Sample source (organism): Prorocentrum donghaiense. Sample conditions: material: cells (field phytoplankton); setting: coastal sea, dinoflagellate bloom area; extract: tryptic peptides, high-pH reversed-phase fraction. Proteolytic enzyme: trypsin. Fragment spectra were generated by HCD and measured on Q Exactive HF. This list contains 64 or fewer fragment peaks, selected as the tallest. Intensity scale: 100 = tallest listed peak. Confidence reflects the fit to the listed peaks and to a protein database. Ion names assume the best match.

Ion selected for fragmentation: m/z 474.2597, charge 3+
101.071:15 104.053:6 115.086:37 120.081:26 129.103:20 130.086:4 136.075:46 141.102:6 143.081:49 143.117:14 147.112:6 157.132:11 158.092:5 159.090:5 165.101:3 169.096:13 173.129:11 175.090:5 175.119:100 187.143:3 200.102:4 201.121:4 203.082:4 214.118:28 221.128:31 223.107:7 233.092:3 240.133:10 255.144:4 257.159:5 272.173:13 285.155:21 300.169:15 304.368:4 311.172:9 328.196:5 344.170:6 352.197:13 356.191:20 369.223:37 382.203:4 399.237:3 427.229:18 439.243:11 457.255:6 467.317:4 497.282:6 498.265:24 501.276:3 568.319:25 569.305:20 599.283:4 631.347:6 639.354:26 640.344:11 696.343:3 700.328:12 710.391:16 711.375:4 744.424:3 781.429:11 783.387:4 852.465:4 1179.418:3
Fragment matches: none
Sequences that fit: unidentified